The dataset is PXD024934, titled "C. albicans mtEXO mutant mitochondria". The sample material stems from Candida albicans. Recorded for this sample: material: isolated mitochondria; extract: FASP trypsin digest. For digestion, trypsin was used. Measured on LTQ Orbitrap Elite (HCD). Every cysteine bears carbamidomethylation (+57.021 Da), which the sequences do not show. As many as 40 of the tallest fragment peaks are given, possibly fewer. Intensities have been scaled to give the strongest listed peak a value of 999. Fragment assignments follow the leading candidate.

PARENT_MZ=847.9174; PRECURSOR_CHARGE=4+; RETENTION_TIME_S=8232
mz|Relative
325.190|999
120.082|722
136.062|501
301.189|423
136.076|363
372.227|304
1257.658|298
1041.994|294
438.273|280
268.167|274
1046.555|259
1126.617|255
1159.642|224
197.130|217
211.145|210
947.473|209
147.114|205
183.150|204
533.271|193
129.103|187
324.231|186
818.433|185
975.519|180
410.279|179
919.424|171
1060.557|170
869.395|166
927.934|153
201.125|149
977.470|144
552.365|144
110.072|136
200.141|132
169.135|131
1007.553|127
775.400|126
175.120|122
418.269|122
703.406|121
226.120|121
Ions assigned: 147.114 y1; 418.269 y4; 703.406 y7; 818.433 y8; 947.473 y9; 1060.557 y10; 1159.642 y11; 201.125 b2; 927.934 b17^2; 977.470 b18^2; 1041.994 b19^2; 129.103 y1-18; 869.395 b16-18^2; 110.072 imm. H; 120.082 imm. F; 136.076 imm. Y
ID: TVYVEHDIDGTHADTTVVEFVIEDGEVGLTK (0.90)
Calculated mass: 3387.6358 Da
Matched intensity: 37%
Bonds covered: 11 of 30
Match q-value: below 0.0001
Protein: Elongation factor 3 (CEF3, P25997)
Organism: Candida albicans
Measured neutral mass: 3387.640 Da
Stretches of unproven order: T1-V2, Y3-V17, G25-V27, G28-T30